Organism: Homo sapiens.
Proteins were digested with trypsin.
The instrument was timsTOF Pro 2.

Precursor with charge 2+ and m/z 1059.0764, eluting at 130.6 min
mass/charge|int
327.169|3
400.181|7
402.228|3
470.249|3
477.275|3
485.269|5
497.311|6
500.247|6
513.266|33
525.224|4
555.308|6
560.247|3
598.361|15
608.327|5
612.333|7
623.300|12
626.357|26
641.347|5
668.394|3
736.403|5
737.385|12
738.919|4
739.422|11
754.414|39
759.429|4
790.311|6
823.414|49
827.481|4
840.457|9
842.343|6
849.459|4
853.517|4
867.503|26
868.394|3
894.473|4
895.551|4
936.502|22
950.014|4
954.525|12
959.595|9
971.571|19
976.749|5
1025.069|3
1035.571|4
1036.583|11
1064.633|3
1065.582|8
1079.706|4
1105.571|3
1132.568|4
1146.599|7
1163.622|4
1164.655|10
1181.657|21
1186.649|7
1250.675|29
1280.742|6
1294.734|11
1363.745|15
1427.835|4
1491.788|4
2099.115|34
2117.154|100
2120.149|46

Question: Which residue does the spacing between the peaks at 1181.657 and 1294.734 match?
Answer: Observed 113.077, residue mass 113.084, matched to leucine or isoleucine (L/I).

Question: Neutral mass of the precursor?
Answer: It comes to 2116.138 Da, via (m/z − 1.00728) × 2.

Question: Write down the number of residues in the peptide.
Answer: It contains 19 residues.

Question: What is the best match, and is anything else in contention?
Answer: AQEALLQLSQVLSLM[Oxidation]ETVK
Confidence: confident

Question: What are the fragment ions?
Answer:
- 400.18: b4
- 485.27: a5
- 513.27: b5
- 623.30: y5
- 626.36: b6
- 736.40: y6
- 737.39: b7-NH3
- 754.41: b7
- 823.41: y7
- 867.50: b8
- 936.50: y8
- 954.53: b9
- 971.57: y9-CH4SO
- 1035.57: y9
- 1146.60: y10-NH3
- 1163.62: y10
- 1181.66: b11
- 1250.68: y11
- 1294.73: b12
- 1363.75: y12
- 1491.79: y13
- 2117.15: p

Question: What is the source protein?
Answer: Perilipin-3 (PLIN3, O60664), residues 265 to 283.

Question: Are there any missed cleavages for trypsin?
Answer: No site was missed.